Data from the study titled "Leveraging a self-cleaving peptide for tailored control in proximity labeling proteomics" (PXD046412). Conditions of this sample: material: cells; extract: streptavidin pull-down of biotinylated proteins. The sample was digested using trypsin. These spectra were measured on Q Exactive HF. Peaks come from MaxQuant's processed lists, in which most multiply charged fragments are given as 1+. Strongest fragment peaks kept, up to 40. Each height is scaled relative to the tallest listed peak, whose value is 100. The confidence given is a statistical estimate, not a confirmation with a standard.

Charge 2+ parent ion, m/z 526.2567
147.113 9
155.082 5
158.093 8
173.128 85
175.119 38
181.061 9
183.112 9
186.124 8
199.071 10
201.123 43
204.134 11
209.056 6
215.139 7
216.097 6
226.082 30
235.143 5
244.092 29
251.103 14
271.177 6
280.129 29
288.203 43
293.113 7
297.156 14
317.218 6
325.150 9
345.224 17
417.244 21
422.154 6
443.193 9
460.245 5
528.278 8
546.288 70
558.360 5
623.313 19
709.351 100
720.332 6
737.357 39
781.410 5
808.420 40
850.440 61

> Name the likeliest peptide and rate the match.
1. ENVYEELR - 99%

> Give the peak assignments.
709.351,y5
546.288,y4
288.203,y2
808.420,y6
175.119,y1
226.082,b2-H2O
244.092,b2
417.244,y3
325.150,b3-H2O
158.093,y1-NH3
528.278,y4-H2O
293.113,internal-YE
271.177,y2-NH3
422.154,internal-YEE
216.097,a2

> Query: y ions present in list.
y1, y2, y3, y4, y5 and y6.